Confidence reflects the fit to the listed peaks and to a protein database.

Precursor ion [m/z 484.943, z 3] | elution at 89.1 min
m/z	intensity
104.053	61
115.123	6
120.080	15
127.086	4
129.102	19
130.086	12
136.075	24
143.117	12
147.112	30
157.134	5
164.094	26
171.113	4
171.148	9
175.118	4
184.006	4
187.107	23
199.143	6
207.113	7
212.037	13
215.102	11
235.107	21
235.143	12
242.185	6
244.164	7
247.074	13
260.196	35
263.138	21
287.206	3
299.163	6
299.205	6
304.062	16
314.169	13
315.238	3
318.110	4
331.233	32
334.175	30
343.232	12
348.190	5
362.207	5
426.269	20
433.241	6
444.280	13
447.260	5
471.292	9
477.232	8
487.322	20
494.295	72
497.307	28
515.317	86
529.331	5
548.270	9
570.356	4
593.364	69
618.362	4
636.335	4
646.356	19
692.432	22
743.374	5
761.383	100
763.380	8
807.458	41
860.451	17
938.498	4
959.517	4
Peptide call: KTVVAM(ox)DVVYALK, firm
Calculated mass: 1451.8058 Da
Matched intensity: 68%
Backbone bonds with an ion: 7 of 12
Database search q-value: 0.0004
Precursor neutral mass: 1451.807 Da
Order not shown by the fragments: K1-M6
Identified fragments: {"147.112": "y1", "260.196": "y2", "331.233": "y3", "494.295": "y4", "593.364": "y5", "692.432": "y6", "807.458": "y7", "646.356": "b6", "761.383": "b7", "860.451": "b8", "959.517": "b9", "129.102": "y1-H2O", "130.086": "y1-NH3", "242.185": "y2-H2O", "743.374": "b7-H2O", "618.362": "a6", "143.117": "VA-CO internal", "171.113": "VA internal", "171.148": "VV-CO internal", "187.107": "DV-CO internal", "199.143": "VV internal", "207.113": "YA-CO internal", "215.102": "DV internal", "235.107": "YA internal", "235.143": "VY-CO internal", "263.138": "VY internal", "314.169": "DVV internal", "334.175": "VYA internal", "348.190": "YAL internal", "362.207": "VVY internal", "433.241": "VVYA internal", "447.260": "VYAL internal", "477.232": "DVVY internal", "104.053": "immonium M", "136.075": "immonium Y"}

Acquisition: Seawater sequentially filtered (10, 3, 0.2 µm); 0.2 µm filter proteins extracted, TCA precipitated, SDS-PAGE separated into 20 gel slices, in-gel trypsin digestion; label-free LC-MS/MS on Q Exactive. Conditions of this sample: organism: bacterioplankton community (unclassified bacteria); material: seawater, 0.2-3 µm filter fraction (free-living bacteria); setting: coastal North Sea, 1 m depth, spring phytoplankton bloom; time: sampling day 7; time of day: 9 pm (late); fraction: gel slice 19. Digestion: trypsin. Data were collected with HCD fragmentation on Q Exactive.